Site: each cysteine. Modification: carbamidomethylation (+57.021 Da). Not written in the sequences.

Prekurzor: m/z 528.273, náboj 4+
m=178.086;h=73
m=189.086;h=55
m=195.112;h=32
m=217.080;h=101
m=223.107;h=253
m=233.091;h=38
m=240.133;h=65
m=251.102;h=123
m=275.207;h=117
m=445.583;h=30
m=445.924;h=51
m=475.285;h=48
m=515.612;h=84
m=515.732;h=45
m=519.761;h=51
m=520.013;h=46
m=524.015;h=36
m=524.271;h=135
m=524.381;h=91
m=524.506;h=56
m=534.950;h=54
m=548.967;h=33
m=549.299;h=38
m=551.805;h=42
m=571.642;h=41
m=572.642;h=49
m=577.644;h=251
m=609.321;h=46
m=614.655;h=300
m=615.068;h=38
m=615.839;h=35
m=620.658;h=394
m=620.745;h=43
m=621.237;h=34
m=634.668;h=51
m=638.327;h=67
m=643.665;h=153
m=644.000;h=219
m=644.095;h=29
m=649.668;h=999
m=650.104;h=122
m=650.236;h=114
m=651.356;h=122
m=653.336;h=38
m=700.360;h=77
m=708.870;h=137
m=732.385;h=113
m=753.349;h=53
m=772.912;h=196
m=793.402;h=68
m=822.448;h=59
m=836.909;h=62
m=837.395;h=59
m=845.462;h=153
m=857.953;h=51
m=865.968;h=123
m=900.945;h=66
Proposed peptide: YSESVKDAQEKLEQAEKK
Match confidence: 0.99
Elemental formula: C90H148N24O34 | Calculated mass: 2109.0590 Da | Share of listed intensity explained: 59% | Bonds covered: 13 of 17 | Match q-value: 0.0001 | Protein: Tropomyosin beta chain (Tpm2, P58774) | Position in protein: 60-77
Annotated peaks:
int(SE-CO): 189.086
int(SE): 217.080
a(2): 223.107
b(2)-H2O: 233.091
b(2): 251.102
y(2): 275.207
y(4): 475.285
y(13)^3: 515.612
p-NH3^4: 524.015
y(9)^2: 551.805
y(15)^3: 577.644
y(10)^2: 615.839
y(16)^3: 620.658
y(17)^3: 649.668
y(11)^2: 651.356
y(12)-NH3^2: 700.360
y(12)^2: 708.870
y(6): 732.385
y(13)^2: 772.912
y(14)^2: 822.448
y(7): 845.462
y(15)^2: 865.968

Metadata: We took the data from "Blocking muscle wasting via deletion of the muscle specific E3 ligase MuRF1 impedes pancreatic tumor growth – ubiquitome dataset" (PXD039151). The sample analysed here came from Mus musculus. The sample: material: tibialis anterior muscle (pooled); extract: diGly (K-ε-GG) ubiquitin remnant peptide enrichment. Protein cleavage by trypsin. Mass spectrometer: Orbitrap Fusion Lumos. Fragmentation method: HCD.